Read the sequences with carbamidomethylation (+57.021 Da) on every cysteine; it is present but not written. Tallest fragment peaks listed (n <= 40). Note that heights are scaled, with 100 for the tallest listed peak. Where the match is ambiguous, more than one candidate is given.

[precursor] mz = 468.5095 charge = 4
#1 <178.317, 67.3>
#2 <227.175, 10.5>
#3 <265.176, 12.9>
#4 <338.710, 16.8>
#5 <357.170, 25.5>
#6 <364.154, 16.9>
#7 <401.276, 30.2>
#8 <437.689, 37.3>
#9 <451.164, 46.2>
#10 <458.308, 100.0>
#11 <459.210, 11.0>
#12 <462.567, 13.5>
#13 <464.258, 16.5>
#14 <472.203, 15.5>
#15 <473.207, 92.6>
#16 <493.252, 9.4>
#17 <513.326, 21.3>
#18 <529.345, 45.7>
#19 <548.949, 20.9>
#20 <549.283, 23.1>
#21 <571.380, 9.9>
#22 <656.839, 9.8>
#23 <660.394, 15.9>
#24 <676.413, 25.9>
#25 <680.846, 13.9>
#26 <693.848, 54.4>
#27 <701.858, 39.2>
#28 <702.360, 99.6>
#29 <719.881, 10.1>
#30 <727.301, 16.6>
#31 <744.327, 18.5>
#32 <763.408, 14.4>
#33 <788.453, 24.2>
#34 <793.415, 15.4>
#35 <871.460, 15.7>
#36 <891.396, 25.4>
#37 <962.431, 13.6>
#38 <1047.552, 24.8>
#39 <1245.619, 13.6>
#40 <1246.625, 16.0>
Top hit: ILIVDDTASIHQDFRK (prob. 65%); LLIVDDTASIHQDFRK (prob. 25%)
Mass alone cannot separate the I and L versions.
Fragment annotation (first sequence):
y14³⁺ 548.949
z4 549.283
b2 227.175
c5 571.380
c13²⁺ 719.881
c14²⁺ 793.415
c15²⁺ 871.460
b13-H2O²⁺ 702.360

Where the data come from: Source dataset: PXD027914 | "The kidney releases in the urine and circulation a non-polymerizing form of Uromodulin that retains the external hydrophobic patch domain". Sample conditions: organism: Homo sapiens; method: Orbitrap Fusion Lumos, trypsin digest, EThcD. The sample was digested using trypsin. Fragmentation method: EThcD.